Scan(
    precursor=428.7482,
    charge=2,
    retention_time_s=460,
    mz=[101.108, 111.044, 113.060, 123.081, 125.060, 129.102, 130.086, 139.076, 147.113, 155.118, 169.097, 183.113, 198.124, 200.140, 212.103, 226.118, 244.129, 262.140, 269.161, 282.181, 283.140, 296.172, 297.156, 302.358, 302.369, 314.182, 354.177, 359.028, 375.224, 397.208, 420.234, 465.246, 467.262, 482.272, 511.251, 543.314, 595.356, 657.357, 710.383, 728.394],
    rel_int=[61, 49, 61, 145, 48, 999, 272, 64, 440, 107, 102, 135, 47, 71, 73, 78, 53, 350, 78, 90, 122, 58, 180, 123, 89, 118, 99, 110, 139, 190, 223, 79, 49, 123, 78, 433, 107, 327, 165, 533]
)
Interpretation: KANPAIDK
Match probability: 99%
Modifications: none
Elemental formula: C37H65N11O12
Error: +0.5 ppm
Share of listed intensity explained: 83%
Bonds covered: 6 of 7
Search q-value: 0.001
Residues the ladder does not order: P4-A5
Fragment assignments:
147.113,y1
262.140,y2
375.224,y3
543.314,y5
657.357,y6
728.394,y7
200.140,b2
314.182,b3
482.272,b5
595.356,b6
710.383,b7
129.102,y1-H2O
130.086,y1-NH3
244.129,y2-H2O
183.113,b2-NH3
296.172,b3-H2O
297.156,b3-NH3
465.246,b5-NH3
101.108,a1
420.234,prec-NH3++
169.097,PA internal
212.103,NP internal
282.181,PAI internal
283.140,ANP internal
354.177,ANPA internal
397.208,PAID internal

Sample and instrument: The sample comes from Legionella pneumophila. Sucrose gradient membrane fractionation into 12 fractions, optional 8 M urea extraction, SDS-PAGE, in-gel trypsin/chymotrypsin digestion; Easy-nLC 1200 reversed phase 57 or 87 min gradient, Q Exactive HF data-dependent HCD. The protease used was trypsin. Fragmentation was done with HCD.